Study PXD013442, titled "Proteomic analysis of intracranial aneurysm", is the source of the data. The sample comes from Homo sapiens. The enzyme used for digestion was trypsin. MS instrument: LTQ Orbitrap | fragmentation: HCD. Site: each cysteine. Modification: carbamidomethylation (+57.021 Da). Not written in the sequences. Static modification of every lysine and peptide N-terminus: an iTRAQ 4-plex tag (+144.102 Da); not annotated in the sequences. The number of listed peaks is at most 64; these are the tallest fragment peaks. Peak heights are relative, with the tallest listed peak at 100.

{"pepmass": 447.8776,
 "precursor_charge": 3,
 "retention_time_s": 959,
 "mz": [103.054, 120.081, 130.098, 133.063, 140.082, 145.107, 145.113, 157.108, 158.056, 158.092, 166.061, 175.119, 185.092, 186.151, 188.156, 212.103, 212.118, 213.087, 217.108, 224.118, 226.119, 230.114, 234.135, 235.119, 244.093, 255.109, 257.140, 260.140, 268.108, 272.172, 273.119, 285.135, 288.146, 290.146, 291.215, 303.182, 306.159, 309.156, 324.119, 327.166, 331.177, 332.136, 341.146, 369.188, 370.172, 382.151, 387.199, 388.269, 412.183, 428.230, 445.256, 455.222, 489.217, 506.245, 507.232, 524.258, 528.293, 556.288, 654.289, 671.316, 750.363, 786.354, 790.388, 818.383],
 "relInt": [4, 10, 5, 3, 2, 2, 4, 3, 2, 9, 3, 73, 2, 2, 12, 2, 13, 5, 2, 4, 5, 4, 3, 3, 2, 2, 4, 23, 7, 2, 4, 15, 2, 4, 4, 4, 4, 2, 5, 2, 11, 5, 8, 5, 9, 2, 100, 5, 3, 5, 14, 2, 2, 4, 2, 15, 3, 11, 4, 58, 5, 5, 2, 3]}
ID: DAPQDFHPDR 99%
Calculated mass: 1340.6231 Da; Bond coverage: 9 of 9; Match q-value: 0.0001; Protein: Filamin-A (FLNA, P21333); Observed mass: 1340.611 Da; Residues whose order the peaks leave open: none
Fragment annotation:
175.119 y1
290.146 y2
387.199 y3
524.258 y4
786.354 y6
506.245 y8++
260.140 b1
331.177 b2
428.230 b3
556.288 b4
671.316 b5
818.383 b6
157.108 y1-H2O
158.092 y1-NH3
273.119 y2-NH3
369.188 y3-H2O
370.172 y3-NH3
507.232 y4-NH3
327.166 y5-H2O++
654.289 b5-NH3
303.182 a2
528.293 a4
790.388 a6
185.092 int(PD-CO)
213.087 int(PD)
226.119 int(PQ)
235.119 int(HP)
244.093 int(QD)
257.140 int(FH-CO)
285.135 int(FH)
341.146 int(PQD)
412.183 int(APQD)
120.081 Imm-F